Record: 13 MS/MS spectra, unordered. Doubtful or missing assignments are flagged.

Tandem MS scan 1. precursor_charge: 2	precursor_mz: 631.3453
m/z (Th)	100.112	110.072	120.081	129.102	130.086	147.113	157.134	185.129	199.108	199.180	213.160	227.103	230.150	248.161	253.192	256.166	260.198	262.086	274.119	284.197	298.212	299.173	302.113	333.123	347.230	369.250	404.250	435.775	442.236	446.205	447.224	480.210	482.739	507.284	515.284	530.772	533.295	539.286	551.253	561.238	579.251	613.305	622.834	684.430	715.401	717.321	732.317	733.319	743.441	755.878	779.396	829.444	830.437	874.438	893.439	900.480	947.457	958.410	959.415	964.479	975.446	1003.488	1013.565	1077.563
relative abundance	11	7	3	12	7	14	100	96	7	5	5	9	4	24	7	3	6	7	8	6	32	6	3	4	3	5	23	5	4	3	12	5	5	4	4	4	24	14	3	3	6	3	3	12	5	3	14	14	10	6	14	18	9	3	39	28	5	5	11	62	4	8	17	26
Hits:
#1 AIIANM[+15.9949]VQ[+0.9840]GVTK [0.99]
Precursor error: +1.0 ppm; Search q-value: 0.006; Protein: Large ribosomal subunit protein uL6 (rplF, Q2SU42)
Ion assignments: 129.102 [y1-18], 130.086 [y1-17], 147.113 [y1], 157.134 [a2], 185.129 [b2], 230.150 [y2-18], 248.161 [y2], 262.086 [NM[+15.9949] internal], 298.212 [b3], 299.173 [IAN internal], 333.123 [ANM[+15.9949] internal], 347.230 [y3], 369.250 [b4], 404.250 [y4], 446.205 [IANM[+15.9949] internal], 447.224 [y8^2], 482.739 [y9^2], 507.284 [y10-64^2], 515.284 [y5-18], 530.772 [y10-17^2], 533.295 [y5], 539.286 [y10^2], 613.305 [b6-17], 622.834 [p-17^2], 715.401 [y7-64], 779.396 [y7], 829.444 [y8-64], 893.439 [y8], 900.480 [y9-64], 947.457 [y9-17], 964.479 [y9], 1013.565 [y10-64], 1077.563 [y10]

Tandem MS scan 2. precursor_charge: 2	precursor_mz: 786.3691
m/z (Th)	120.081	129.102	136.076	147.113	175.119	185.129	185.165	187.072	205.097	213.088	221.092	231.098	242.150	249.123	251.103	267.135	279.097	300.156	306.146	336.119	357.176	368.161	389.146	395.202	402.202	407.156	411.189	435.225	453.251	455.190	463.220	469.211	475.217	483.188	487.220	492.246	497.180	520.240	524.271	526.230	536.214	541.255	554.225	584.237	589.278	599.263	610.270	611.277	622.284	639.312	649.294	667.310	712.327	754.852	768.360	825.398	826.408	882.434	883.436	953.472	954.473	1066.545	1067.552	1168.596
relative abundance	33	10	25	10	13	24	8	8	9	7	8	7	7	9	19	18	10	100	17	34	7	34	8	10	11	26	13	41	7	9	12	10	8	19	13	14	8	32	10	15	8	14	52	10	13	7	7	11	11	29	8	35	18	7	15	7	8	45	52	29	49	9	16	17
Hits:
#1 GDTETLAGLTSEYGR at M+2 [0.90]
Protein: Phosphomethylpyrimidine synthase (thiC, Q2SUP3)
Ion assignments: 136.076 [Y immonium], 175.119 [y1], 395.202 [y3], 599.263 [b6-18], 611.277 [y5], 712.327 [y6], 825.398 [y7], 826.408 [y7 isotope], 882.434 [y8], 883.436 [y8 isotope], 953.472 [y9], 954.473 [y9 isotope], 1066.545 [y10], 1067.552 [y10 isotope]

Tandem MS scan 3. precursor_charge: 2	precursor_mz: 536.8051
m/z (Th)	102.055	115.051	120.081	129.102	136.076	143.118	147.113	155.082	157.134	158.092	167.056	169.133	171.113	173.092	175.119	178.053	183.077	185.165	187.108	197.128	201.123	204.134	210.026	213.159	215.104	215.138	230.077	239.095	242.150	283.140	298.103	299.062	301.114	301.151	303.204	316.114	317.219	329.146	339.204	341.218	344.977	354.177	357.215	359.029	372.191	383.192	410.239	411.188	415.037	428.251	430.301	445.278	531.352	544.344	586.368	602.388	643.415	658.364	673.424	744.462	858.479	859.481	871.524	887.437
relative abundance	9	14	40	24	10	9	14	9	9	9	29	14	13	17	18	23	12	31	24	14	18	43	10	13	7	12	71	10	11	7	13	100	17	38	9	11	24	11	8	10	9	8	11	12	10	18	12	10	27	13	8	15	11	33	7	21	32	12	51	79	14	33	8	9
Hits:
#1 GGN[+0.9840]VAAATLIGK [0.98]
Precursor error: +3.0 ppm; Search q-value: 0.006; Protein: Large ribosomal subunit protein uL18 (rplR, Q2SU43)
Ion assignments: 115.051 [b2], 129.102 [y1-18], 147.113 [y1], 187.108 [y2-17], 204.134 [y2], 230.077 [b3], 242.150 [VAA internal], 301.151 [a4], 317.219 [y3], 329.146 [b4], 357.215 [AATL internal], 430.301 [y4], 531.352 [y5], 602.388 [y6], 673.424 [y7], 744.462 [y8]

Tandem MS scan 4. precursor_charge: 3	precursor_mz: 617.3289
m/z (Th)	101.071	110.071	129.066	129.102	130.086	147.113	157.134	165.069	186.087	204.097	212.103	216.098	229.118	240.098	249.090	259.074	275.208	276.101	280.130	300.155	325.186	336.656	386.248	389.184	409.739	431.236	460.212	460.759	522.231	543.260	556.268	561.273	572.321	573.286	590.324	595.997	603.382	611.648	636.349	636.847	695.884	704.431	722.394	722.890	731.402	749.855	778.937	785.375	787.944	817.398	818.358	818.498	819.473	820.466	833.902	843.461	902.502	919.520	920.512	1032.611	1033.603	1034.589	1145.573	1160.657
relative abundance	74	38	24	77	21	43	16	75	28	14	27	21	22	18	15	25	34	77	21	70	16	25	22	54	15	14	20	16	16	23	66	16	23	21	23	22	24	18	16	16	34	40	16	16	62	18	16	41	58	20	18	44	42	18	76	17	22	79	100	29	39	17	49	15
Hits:
#1 M[+15.9949]QLATQ[+0.9840]QLTNTSQLKK [0.70]
#2 M[+15.9949]QLATQQ[+0.9840]LTNTSQLKK [0.15]
#3 M[+15.9949]QLATQQLTN[+0.9840]TSQLKK [0.15]
The doubt is over which residue is modified.
Protein: Large ribosomal subunit protein uL29 (rpmC, Q2SU35)
Ion assignments (first sequence): 101.071 [Q immonium], 129.102 [y1-18], 130.086 [y1-17], 147.113 [y1], 212.103 [b2-64], 259.074 [b2-17], 275.208 [y2], 276.101 [b2], 325.186 [b3-64], 389.184 [b3], 409.739 [y7^2], 543.260 [b5-18], 561.273 [b5], 572.321 [y10-17^2], 595.997 [p-64^3], 603.382 [y5], 611.648 [p-17^3], 636.349 [y11-18^2], 636.847 [y11-17^2], 695.884 [y12^2], 704.431 [y6], 722.394 [y13-18^2], 722.890 [y13-17^2], 731.402 [y13^2], 778.937 [y14-18^2], 787.944 [y14^2], 818.358 [b7], 843.461 [y15-17^2], 902.502 [y8-17], 919.520 [y8], 1032.611 [y9], 1160.657 [y10]

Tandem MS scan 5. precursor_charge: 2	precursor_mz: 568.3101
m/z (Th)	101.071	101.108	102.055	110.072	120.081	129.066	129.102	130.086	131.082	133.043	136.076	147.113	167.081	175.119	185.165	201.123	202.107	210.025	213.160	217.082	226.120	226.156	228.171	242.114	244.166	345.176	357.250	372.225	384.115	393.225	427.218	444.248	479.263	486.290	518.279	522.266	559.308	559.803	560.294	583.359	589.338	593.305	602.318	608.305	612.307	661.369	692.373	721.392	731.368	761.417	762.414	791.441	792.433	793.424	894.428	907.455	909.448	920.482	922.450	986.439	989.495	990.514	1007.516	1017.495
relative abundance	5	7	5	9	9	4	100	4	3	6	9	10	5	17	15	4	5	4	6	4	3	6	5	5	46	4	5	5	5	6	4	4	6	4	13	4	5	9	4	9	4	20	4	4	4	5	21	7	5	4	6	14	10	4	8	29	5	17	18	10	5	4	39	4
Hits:
#1 KSEVVAQ[+0.9840]FAR [0.99]
Precursor error: +2.0 ppm; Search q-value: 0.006; Protein: Small ribosomal subunit protein uS15 (rpsO, Q2SZP0)
Ion assignments: 101.108 [a1], 102.055 [E immonium], 120.081 [F immonium], 175.119 [y1], 345.176 [b3], 393.225 [y3], 427.218 [b4-17], 444.248 [b4], 522.266 [y4], 559.308 [p-18^2], 593.305 [y5], 692.373 [y6], 791.441 [y7], 920.482 [y8], 1007.516 [y9]

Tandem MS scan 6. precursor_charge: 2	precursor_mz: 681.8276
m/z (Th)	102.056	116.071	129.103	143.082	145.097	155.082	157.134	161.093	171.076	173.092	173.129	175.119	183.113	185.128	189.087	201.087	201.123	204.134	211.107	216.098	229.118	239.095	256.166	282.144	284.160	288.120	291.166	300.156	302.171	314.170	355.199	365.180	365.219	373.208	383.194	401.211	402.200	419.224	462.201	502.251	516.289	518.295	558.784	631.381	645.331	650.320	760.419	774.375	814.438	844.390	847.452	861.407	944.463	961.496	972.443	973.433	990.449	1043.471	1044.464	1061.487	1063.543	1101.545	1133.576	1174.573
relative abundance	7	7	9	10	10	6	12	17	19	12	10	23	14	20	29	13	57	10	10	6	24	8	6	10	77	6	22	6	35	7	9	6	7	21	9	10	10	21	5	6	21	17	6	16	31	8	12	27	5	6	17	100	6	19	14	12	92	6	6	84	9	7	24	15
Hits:
#1 STLAESQ[+0.9840]ENVQR [0.99]
Precursor error: -1.2 ppm; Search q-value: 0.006; Protein: Phasin family domain protein (C7S16_1344, A0AAW9D6K5)
Ion assignments: 102.056 [E immonium], 157.134 [LA-28 internal], 161.093 [a2], 171.076 [b2-18], 173.092 [AE-28 internal], 175.119 [y1], 185.128 [LA internal], 189.087 [b2], 201.087 [AE internal], 284.160 [b3-18], 288.120 [AES internal], 302.171 [b3], 314.170 [LAE internal], 355.199 [b4-18], 373.208 [b4], 502.251 [b5], 516.289 [y4], 645.331 [y5], 774.375 [y6], 861.407 [y7], 972.443 [y8-18], 990.449 [y8], 1044.464 [y9-17], 1061.487 [y9], 1174.573 [y10]

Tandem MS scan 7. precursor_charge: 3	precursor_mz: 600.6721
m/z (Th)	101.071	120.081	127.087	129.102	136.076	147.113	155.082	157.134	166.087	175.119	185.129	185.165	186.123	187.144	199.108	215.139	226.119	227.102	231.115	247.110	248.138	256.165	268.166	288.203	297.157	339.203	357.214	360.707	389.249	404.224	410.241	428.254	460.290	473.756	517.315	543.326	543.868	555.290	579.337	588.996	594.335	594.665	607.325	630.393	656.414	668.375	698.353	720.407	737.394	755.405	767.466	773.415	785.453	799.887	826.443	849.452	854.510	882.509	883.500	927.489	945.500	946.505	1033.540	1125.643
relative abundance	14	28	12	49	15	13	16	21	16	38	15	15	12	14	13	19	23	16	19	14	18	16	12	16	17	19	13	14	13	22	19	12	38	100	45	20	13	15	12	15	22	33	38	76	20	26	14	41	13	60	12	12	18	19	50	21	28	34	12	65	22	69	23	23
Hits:
#1 QFVNGKPANNVLLTGAR at M+1 [0.65]
#2 other [0.35]
Ion assignments: 101.071 [a1], 120.081 [F immonium], 175.119 [y1], 248.138 [a2], 404.224 [y4], 517.315 [y5], 594.335 [p-18^3], 594.665 [p-17^3], 630.393 [y6], 1125.643 [y11]

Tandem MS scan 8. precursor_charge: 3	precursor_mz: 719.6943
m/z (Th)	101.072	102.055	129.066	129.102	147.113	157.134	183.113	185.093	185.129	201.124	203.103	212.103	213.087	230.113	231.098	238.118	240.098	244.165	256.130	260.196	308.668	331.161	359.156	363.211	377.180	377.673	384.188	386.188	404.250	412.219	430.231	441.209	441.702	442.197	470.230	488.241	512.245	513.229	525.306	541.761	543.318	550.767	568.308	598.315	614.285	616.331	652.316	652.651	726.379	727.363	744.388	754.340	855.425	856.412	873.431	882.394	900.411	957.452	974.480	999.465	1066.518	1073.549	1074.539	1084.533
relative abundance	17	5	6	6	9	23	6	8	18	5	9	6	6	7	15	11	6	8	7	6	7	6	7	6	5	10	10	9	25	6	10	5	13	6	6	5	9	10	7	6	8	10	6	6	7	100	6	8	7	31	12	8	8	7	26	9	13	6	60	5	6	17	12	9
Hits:
#1 LAPSAQQTGTQ[+0.9840]VTEQPDGSLK [0.55]
#2 LAPSAQQ[+0.9840]TGTQVTEQPDGSLK [0.35]
The doubt is over which residue is modified.
Protein: YMGG-like Gly-zipper family protein (C7S16_2540, A0AAW9CZ08)
Ion assignments (first sequence): 101.072 [Q immonium], 102.055 [E immonium], 129.102 [y1-18], 147.113 [y1], 157.134 [a2], 183.113 [VT-18 internal], 185.093 [PS internal], 185.129 [b2], 201.124 [VT internal], 203.103 [TQ[+0.9840]-28 internal], 212.103 [QT-18 internal], 213.087 [PD internal], 230.113 [QT internal], 231.098 [TQ[+0.9840] internal], 238.118 [APS-18 internal], 256.130 [APS internal], 260.196 [y2], 308.668 [y6^2], 359.156 [TEQ internal], 384.188 [PSAQ internal], 404.250 [y4], 512.245 [PSAQQ internal], 568.308 [b6], 598.315 [y6-18], 616.331 [y6], 652.316 [y12^2], 726.379 [y7-18], 727.363 [y7-17], 744.388 [y7], 855.425 [y8-18], 856.412 [y8-17], 873.431 [y8], 957.452 [y9-17], 974.480 [y9], 1066.518 [b11-18], 1073.549 [y10], 1084.533 [b11]

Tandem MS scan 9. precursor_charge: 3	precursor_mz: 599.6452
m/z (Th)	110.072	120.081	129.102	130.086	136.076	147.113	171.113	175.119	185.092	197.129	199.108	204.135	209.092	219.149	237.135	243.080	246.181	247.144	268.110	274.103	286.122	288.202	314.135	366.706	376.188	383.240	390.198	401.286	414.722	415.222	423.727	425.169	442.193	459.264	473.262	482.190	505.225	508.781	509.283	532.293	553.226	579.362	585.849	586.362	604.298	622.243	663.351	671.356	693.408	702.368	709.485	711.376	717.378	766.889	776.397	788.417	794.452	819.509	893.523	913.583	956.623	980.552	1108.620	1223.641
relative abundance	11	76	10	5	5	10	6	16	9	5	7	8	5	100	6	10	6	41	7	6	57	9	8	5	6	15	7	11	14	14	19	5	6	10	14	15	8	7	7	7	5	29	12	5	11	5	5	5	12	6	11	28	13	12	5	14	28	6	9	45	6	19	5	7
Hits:
#1 FVEPTDGASVTNPVHVK [0.99]
Precursor error: +1.8 ppm; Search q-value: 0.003; Protein: DUF4399 domain-containing protein (C7S16_2448, A0AAW9CX43)
Ion assignments: 110.072 [H immonium], 120.081 [F immonium], 129.102 [y1-18], 130.086 [y1-17], 147.113 [y1], 171.113 [PT-28 internal], 197.129 [PV internal], 199.108 [PT internal], 219.149 [a2], 237.135 [VH internal], 246.181 [y2], 247.144 [b2], 274.103 [TDG internal], 314.135 [PTD internal], 376.188 [b3], 383.240 [y3], 442.193 [PTDGA internal], 579.362 [y5], 693.408 [y6], 702.368 [y14-18^2], 711.376 [y14^2], 766.889 [y15-18^2], 794.452 [y7], 893.523 [y8], 980.552 [y9], 1108.620 [y11], 1223.641 [y12]

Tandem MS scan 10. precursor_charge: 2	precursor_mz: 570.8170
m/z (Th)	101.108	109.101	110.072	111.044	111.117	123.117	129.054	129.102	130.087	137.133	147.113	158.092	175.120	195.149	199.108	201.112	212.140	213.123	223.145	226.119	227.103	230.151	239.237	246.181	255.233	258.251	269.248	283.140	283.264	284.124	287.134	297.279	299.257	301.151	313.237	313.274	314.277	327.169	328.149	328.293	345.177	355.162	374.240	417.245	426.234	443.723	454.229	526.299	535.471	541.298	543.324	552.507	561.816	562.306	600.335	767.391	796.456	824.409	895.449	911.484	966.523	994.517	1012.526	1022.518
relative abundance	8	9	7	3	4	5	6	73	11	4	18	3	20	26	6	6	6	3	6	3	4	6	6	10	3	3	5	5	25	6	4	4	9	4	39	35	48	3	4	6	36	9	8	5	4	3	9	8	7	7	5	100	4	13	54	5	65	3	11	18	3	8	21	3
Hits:
#1 KTDPVPEGAVK [0.99]
Precursor error: +0.7 ppm; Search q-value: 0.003; Protein: Uncharacterized protein (C7S16_6530, A0AAW9CSS3)
Ion assignments: 101.108 [a1], 129.102 [y1-18], 130.087 [y1-17], 147.113 [y1], 212.140 [b2-18], 213.123 [b2-17], 230.151 [b2], 246.181 [y2], 284.124 [PEG internal], 327.169 [b3-18], 328.149 [b3-17], 345.177 [b3], 355.162 [PEGA internal], 374.240 [y4], 454.229 [PEGAV internal], 541.298 [b5], 561.816 [p-18^2], 562.306 [p-17^2], 600.335 [y6], 767.391 [b7], 796.456 [y8], 824.409 [b8], 895.449 [b9], 911.484 [y9], 966.523 [a10], 994.517 [b10], 1012.526 [y10]

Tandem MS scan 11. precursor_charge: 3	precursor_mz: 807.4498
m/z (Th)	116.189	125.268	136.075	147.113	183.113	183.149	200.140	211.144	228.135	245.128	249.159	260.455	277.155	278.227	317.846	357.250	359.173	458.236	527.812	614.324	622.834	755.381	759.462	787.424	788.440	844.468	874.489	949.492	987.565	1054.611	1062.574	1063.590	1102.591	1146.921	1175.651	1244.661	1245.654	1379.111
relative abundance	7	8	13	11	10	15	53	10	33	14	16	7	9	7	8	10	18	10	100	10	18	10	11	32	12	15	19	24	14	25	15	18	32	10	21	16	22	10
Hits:
#1 LPPLPQTSDLLPFNVSQNTPLK at M+1 [0.90]
Protein: CNP1-like family protein (C7S16_2206, A0AAW9D0C6)
Ion assignments: 147.113 [y1], 183.149 [a2], 211.144 [b2], 357.250 [y3], 359.173 [PFN internal], 458.236 [PFNV internal], 614.324 [y11-17^2], 622.834 [y11^2], 787.424 [y7], 949.492 [b9], 1062.574 [b10], 1175.651 [b11], 1244.661 [y11], 1245.654 [y11 isotope]

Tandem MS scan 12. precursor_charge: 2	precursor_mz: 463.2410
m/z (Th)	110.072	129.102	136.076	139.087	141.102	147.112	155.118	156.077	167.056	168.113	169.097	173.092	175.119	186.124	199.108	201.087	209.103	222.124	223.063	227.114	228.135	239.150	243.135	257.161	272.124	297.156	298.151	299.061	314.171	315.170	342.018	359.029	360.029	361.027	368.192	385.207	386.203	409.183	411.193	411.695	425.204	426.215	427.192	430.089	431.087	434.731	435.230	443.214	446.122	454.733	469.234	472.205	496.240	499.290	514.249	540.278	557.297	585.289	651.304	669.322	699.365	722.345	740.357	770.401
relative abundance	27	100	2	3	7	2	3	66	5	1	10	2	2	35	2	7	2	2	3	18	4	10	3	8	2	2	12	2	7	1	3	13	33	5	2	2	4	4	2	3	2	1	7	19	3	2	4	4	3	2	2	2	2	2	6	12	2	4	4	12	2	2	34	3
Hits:
#1 GKAELEAAH [0.99]
Precursor error: +1.0 ppm; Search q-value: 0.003; Protein: ATP synthase subunit b (atpF, Q2STE5)
Ion assignments: 110.072 [H immonium], 156.077 [y1], 168.113 [b2-18], 169.097 [b2-17], 173.092 [AE-28 internal], 186.124 [b2], 201.087 [AE internal], 209.103 [y2-18], 227.114 [y2], 239.150 [b3-18], 243.135 [EL internal], 257.161 [b3], 272.124 [EAA internal], 298.151 [y3], 314.171 [AEL internal], 368.192 [b4-18], 385.207 [LEAA internal], 386.203 [b4], 409.183 [y4-18], 426.215 [y8-17^2], 427.192 [y4], 434.731 [y8^2], 443.214 [AELE internal], 499.290 [b5], 540.278 [y5], 651.304 [y6-18], 669.322 [y6], 699.365 [b7], 722.345 [y7-18], 740.357 [y7], 770.401 [b8]

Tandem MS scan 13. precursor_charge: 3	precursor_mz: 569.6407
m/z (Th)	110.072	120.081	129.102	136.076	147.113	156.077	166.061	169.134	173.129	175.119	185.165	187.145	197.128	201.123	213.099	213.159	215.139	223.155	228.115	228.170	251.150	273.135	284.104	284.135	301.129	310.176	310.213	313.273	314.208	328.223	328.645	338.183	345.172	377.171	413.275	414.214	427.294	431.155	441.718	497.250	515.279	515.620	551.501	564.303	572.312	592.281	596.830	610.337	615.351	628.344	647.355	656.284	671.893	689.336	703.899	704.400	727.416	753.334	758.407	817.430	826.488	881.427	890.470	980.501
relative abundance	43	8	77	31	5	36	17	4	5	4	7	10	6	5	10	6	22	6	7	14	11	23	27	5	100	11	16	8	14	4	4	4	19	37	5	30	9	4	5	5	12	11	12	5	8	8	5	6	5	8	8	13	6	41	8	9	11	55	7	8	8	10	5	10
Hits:
#1 YHLTLVVKPPM[+15.9949]QAGH [0.99]
Precursor error: +1.7 ppm; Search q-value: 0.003; Protein: Fe2+ transport family protein (C7S16_5185, A0AAW9CQG2)
Ion assignments: 110.072 [H immonium], 136.076 [Y immonium], 156.077 [y1], 185.165 [LV-28 internal], 187.145 [LT-28 internal], 197.128 [LT-18 internal], 213.099 [y2], 213.159 [LV internal], 215.139 [LT internal], 223.155 [HL-28 internal], 228.170 [VK internal], 251.150 [HL internal], 273.135 [a2], 284.135 [y3], 301.129 [b2], 310.213 [LTL-18 internal], 314.208 [TLV internal], 328.223 [LTL internal], 328.645 [y6^2], 345.172 [y7-64^2], 377.171 [y7^2], 413.275 [TLVV internal], 414.214 [b3], 427.294 [LTLV internal], 497.250 [b4-18], 592.281 [y6-64], 596.830 [y11^2], 610.337 [b5-18], 615.351 [y12-64^2], 628.344 [b5], 647.355 [y12^2], 656.284 [y6], 671.893 [y13-64^2], 689.336 [y7-64], 703.899 [y13^2], 704.400 [y13^2 isotope], 727.416 [b6], 753.334 [y7], 817.430 [y8-64], 826.488 [b7], 881.427 [y8], 980.501 [y9]

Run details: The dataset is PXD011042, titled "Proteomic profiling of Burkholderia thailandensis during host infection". Species listed for the study: Homo sapiens and Burkholderia thailandensis. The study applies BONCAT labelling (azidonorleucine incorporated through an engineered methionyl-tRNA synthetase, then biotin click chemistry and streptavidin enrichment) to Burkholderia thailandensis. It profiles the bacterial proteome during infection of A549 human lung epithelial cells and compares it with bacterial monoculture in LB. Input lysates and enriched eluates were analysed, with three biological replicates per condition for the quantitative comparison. The peptides result from digestion with trypsin. For these measurements the instrument was Q Exactive.